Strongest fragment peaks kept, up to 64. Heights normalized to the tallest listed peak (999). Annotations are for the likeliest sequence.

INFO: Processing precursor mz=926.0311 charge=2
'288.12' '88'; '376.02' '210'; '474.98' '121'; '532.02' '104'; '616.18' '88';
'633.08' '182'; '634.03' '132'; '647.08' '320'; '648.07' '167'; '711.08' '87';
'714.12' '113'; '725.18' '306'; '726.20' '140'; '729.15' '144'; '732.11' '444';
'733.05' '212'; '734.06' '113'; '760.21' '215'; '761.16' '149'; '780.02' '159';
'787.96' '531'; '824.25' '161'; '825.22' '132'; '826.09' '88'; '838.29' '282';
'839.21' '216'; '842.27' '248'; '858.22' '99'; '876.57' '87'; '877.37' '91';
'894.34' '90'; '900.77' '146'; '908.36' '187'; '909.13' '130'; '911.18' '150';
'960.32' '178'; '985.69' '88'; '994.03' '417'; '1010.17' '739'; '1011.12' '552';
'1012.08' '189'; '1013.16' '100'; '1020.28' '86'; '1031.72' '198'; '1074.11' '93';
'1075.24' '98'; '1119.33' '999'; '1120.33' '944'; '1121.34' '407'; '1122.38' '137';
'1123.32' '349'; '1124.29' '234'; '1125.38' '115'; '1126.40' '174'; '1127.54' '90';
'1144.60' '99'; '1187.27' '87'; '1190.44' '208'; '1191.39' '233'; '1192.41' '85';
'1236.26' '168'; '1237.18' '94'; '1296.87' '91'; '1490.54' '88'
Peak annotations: 725.18 y_6, 838.29 y_7, 1119.33 y_10, 1190.44 y_11, 474.98 b_4, 732.11 b_6, 1126.40 b_10, 714.12 b_6-H2O, 633.08 a_5, 726.20 y_6 isotope, 733.05 b_6 isotope, 1127.54 b_10 isotope
Peptide matches:
1. VPYDWAPAILPVQILR - 99%
Modifications: none
Elemental formula: C90H139N21O21
Error: +1.2 ppm
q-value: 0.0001

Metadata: The protease here was trypsin. Ion dissociation was performed by CID. Fragment m/z values are accurate only to about 0.5.